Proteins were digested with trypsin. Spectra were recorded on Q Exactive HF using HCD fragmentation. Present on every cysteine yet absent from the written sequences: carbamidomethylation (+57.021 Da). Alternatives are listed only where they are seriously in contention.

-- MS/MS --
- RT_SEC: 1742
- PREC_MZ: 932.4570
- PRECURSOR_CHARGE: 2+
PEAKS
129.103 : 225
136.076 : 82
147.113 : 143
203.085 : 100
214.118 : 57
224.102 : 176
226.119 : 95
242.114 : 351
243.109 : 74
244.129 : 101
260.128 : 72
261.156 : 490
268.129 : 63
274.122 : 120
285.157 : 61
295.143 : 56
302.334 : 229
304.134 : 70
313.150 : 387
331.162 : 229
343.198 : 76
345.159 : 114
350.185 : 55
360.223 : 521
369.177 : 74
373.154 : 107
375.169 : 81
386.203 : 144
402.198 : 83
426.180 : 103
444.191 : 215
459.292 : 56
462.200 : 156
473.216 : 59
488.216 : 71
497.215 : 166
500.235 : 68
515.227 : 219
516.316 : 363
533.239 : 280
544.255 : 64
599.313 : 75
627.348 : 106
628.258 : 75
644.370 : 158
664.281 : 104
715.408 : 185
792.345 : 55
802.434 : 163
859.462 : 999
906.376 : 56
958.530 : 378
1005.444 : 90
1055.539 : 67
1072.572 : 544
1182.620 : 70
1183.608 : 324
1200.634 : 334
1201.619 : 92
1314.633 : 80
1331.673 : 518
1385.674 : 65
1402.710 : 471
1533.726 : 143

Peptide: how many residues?
It contains 19 residues.

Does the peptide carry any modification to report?
Modifications to report: none.

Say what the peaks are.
{"147.113": "y(1) +K", "261.156": "y(2) +N", "360.223": "y(3) +V", "459.292": "y(4) +V", "516.316": "y(5) +G", "644.370": "y(6) +Q", "715.408": "y(7) +A", "802.434": "y(8) +S", "859.462": "y(9) +G", "958.530": "y(10) +V", "1072.572": "y(11) +N", "1200.634": "y(12) +Q", "1331.673": "y(13) +M", "1402.710": "y(14) +A", "331.162": "b(4)", "462.200": "b(5) +M", "533.239": "b(6) +A", "664.281": "b(7) +M", "792.345": "b(8) +Q", "906.376": "b(9) +N", "1005.444": "b(10) +V", "129.103": "y(1)-H2O", "244.129": "y(2)-NH3", "343.198": "y(3)-NH3", "627.348": "y(6)-NH3", "1055.539": "y(11)-NH3", "1182.620": "y(12)-H2O", "1183.608": "y(12)-NH3", "1314.633": "y(13)-NH3", "1385.674": "y(14)-NH3", "242.114": "b(3)-H2O", "313.150": "b(4)-H2O", "444.191": "b(5)-H2O", "515.227": "b(6)-H2O", "203.085": "int(AM)", "214.118": "int(NV)", "243.109": "int(QN)", "274.122": "int(AMA)", "285.157": "int(QGV)", "304.134": "int(TAM)", "375.169": "int(TAMA)", "473.216": "int(MQNV)"}

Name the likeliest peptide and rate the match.
ASTAMAMQNVGSAQGVVNK
Estimated confidence: very high, 99%

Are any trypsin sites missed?
Missed cleavages: none.

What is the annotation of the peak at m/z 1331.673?
The peak at m/z 1331.673 is assigned to y(13), which represents the last 13 residues (MQNVGSAQGVVNK), charge 1+.